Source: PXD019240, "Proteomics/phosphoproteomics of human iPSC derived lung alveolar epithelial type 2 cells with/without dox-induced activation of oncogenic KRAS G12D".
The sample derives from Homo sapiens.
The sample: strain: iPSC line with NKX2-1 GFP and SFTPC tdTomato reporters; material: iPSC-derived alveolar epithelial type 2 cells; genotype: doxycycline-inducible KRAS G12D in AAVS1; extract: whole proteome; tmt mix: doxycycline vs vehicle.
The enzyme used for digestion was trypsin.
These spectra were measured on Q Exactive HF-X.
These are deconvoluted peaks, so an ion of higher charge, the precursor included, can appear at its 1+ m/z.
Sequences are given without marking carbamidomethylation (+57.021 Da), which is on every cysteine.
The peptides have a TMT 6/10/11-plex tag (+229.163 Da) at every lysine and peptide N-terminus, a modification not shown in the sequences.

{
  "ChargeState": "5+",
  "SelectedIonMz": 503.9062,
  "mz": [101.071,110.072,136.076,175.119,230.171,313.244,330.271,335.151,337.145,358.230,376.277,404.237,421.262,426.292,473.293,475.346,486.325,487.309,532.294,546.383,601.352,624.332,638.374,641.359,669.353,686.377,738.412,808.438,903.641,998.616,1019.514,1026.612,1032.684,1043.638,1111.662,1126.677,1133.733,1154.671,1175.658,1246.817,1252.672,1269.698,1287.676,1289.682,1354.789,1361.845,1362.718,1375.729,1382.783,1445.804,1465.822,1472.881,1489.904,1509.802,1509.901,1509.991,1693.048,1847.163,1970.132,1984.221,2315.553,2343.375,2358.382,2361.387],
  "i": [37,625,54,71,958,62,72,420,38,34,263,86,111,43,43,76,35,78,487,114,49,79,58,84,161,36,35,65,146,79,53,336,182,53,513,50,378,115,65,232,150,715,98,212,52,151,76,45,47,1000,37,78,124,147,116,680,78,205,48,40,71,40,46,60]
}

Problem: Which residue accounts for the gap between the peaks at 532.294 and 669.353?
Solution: Delta = 137.059; match: histidine (H) (residue mass 137.059).

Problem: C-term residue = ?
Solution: Residue: lysine (K).

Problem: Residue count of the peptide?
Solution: 14 amino acid residues.

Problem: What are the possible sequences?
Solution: SSQHKQDLTEKAVK, 99%

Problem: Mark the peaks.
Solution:
mz,ion
376.277,y1 +K
475.346,y2 +V
546.383,y3 +A
903.641,y4 +K
1032.684,y5 +E
1133.733,y6 +T
1246.817,y7 +L
1361.845,y8 +D
1489.904,y9 +Q
1847.163,y10 +K
1984.221,y11 +H
404.237,b2 +SS
532.294,b3 +Q
669.353,b4 +H
1026.612,b5 +K
1154.671,b6 +Q
1269.698,b7 +D
1382.783,b8 +L
1970.132,b11 +TEK
1472.881,y9-NH3
1252.672,b7-NH3
1465.822,b9-H2O
641.359,a4
998.616,a5
1126.677,a6
1354.789,a8
486.325,internal KQ
487.309,internal EK
601.352,internal KQD
738.412,internal HKQD
101.071,imm Q
110.072,imm H
230.171,tag ion

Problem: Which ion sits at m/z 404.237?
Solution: m/z 404.237 = b2; the first 2 residues (SS), charge 1+.